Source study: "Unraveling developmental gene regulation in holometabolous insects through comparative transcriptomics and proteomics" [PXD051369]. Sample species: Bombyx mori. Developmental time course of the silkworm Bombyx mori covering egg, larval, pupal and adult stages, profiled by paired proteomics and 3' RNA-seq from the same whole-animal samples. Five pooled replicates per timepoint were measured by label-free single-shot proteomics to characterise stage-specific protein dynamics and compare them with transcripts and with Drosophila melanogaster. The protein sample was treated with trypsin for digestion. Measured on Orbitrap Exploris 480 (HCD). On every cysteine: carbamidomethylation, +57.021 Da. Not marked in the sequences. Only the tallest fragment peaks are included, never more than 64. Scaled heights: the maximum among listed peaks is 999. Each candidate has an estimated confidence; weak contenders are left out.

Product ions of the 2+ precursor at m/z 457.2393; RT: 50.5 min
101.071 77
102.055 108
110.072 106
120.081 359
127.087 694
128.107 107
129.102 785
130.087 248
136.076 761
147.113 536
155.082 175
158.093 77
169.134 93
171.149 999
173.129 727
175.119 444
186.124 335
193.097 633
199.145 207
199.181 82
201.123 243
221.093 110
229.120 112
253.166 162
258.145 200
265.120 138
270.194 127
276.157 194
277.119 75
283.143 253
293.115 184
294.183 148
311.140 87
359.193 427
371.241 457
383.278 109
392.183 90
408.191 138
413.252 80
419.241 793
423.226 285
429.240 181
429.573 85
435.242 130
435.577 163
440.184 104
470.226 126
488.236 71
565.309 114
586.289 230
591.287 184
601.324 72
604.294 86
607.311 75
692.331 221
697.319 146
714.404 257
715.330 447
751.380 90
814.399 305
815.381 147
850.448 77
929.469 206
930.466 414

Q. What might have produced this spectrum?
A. VVEYFEK (secure)

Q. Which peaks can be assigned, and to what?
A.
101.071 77 n/a
102.055 108 Imm-E
110.072 106 n/a
120.081 359 Imm-F
127.087 694 n/a
128.107 107 n/a
129.102 785 y1-H2O
130.087 248 y1-NH3
136.076 761 Imm-Y
147.113 536 y1
155.082 175 n/a
158.093 77 n/a
169.134 93 n/a
171.149 999 a2
173.129 727 n/a
175.119 444 n/a
186.124 335 n/a
193.097 633 n/a
199.145 207 b2
199.181 82 n/a
201.123 243 n/a
221.093 110 n/a
229.120 112 n/a
253.166 162 n/a
258.145 200 y2-H2O
265.120 138 n/a
270.194 127 n/a
276.157 194 y2
277.119 75 n/a
283.143 253 n/a
293.115 184 n/a
294.183 148 n/a
311.140 87 n/a
359.193 427 n/a
371.241 457 n/a
383.278 109 n/a
392.183 90 internal VEY
408.191 138 n/a
413.252 80 n/a
419.241 793 n/a
423.226 285 y3
429.240 181 n/a
429.573 85 n/a
435.242 130 n/a
435.577 163 n/a
440.184 104 internal EYF
470.226 126 n/a
488.236 71 n/a
565.309 114 n/a
586.289 230 y4
591.287 184 n/a
601.324 72 n/a
604.294 86 n/a
607.311 75 n/a
692.331 221 n/a
697.319 146 y5-H2O
714.404 257 n/a
715.330 447 y5
751.380 90 n/a
814.399 305 y6
815.381 147 n/a
850.448 77 n/a
929.469 206 n/a
930.466 414 n/a
Probably mixed in: TVLIEPDK (2+, m/z 457.76): b2 (201.12) | y3 (359.19) | y4 (488.24) | y5 (601.32) | y6 (714.40)